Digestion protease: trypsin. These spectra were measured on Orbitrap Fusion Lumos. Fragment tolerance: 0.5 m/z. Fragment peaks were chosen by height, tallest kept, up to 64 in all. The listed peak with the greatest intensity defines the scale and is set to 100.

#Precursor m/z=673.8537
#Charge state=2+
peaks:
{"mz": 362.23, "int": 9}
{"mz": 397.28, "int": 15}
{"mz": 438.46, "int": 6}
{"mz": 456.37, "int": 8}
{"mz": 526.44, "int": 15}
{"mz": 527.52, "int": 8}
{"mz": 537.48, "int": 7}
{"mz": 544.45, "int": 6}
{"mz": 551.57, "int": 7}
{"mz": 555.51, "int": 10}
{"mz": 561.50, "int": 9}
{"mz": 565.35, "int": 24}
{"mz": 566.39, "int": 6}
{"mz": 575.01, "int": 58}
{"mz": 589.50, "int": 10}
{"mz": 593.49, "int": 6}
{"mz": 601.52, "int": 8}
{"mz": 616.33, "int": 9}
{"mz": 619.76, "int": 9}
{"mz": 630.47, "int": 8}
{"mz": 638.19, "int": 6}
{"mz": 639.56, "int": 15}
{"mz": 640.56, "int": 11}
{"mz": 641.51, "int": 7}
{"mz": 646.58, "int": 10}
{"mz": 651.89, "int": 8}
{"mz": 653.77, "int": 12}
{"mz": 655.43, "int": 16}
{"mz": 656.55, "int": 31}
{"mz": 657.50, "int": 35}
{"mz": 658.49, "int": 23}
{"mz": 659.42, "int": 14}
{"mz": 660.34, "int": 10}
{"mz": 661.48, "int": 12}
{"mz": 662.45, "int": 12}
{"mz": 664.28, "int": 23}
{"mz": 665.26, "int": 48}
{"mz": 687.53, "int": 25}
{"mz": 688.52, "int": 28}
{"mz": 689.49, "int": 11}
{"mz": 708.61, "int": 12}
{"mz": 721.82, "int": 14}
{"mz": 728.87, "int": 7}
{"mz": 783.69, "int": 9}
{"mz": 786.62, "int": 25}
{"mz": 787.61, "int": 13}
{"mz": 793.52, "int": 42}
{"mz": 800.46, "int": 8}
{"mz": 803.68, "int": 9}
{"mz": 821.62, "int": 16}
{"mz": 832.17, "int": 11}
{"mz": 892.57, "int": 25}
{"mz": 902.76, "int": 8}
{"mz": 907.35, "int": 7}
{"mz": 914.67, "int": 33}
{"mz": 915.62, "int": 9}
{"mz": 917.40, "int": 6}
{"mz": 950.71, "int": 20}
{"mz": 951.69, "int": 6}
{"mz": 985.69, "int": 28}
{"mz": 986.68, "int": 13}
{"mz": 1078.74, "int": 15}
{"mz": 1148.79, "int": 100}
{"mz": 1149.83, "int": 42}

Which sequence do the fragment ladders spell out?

Converting the precursor at m/z 673.8537 (2+) to neutral mass gives 1345.693 Da.

y series from the C-terminal end, starting value H2O + H+ (19.018):
y(n) 397.28: +378.26 = a stretch of undetermined residues
y(n) 526.44: +129.16 = E
y(n) 639.56: +113.12 = L/I
y(n) 786.62: +147.06 = F
y(n) 914.67: +128.05 = K/Q
y(n) 985.69: +71.02 = A
y(n) 1148.79: +163.10 = Y
Between the last y ion and the whole peptide (MH+): 197.91 = a gap, perhaps P + T, or V + V

The b-ion series, read from the N-terminus, with a start of 1.007 (one proton):
b(n) 561.50: +560.49 = a stretch of undetermined residues
b(n) 708.61: +147.11 = F
b(n) 821.62: +113.01 = L/I
b(n) 950.71: +129.09 = E
Delta (MH+ - H2O - last b): 377.98 = a stretch of undetermined residues

These steps get as far as (197.91 Da)YA(K/Q)FLE(378.26 Da), leaving the gaps open. L stands for leucine or isoleucine, which have the same mass.

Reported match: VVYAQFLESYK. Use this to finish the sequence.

VV accounts for the 197.91 gap (calc. 198.137).
SYK accounts for the 378.26 gap (calc. 378.190).
Peptide mass: 1345.692 Da (calculated).

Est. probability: 0.99
Identified fragments: 397.28 -> y3 | 526.44 -> y4 | 639.56 -> y5 | 786.62 -> y6 | 914.67 -> y7 | 985.69 -> y8 | 1148.79 -> y9 | 575.01 -> y9 2+ | 561.50 -> b5 | 708.61 -> b6 | 821.62 -> b7 | 950.71 -> b8 | 544.45 -> b5-NH3 | 803.68 -> b7-H2O | 665.26 -> parent-H2O 2+ | 787.61 -> y6 13C | 915.62 -> y7 13C | 951.69 -> b8 13C | 986.68 -> y8 13C | 1149.83 -> y9 13C